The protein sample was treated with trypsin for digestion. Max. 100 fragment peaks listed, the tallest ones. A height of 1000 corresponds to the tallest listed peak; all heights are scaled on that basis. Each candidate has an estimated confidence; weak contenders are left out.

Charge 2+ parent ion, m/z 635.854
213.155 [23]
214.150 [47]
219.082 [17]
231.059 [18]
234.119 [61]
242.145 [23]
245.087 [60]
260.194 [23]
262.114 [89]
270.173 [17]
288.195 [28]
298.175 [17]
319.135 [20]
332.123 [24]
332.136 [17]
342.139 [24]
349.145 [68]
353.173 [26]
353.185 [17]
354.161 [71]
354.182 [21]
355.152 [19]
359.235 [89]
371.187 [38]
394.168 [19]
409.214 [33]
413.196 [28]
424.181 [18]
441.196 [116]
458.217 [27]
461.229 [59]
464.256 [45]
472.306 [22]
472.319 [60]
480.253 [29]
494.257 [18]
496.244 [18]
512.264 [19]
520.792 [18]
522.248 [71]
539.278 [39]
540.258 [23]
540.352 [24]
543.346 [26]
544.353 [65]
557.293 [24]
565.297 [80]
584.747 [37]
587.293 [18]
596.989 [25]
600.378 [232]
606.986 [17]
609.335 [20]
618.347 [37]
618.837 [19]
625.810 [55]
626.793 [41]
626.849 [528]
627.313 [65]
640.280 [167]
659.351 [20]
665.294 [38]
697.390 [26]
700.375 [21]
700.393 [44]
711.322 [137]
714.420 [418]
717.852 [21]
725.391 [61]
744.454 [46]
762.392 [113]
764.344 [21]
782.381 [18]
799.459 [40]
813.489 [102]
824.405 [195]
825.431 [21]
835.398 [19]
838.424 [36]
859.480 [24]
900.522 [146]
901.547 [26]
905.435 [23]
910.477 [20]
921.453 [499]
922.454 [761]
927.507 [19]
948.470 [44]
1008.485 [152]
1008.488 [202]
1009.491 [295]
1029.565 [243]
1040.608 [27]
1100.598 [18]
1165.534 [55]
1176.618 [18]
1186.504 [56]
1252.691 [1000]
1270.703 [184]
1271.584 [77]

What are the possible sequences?
QIESVNGALALR, probability 99%

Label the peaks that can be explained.
a(2) 214.150
b(2) 242.145
y(2) 288.195
b(3)-H2O 353.185
b(3)-NH3 354.161
y(3) 359.235
b(3) 371.187
b(4)-NH3 441.196
b(4) 458.217
y(4) 472.319
b(5)-H2O 539.278
b(5)-NH3 540.258
y(5) 543.346
b(5) 557.293
y(6) 600.378
p-H2O 2+ 626.849
y(7)-NH3 697.390
b(7)-NH3 711.322
y(7) 714.420
b(8)-NH3 782.381
y(8) 813.489
y(9) 900.522
y(10) 1029.565
p 1270.703
Probably mixed in: NFSPLAC[Carbamidomethyl]AYAR [z=2] - b(3) 349.145, y(3) 409.214, y(4) 480.253, y(5) 640.280, y(7) 824.405, y(8) 921.453, y(9) 1008.485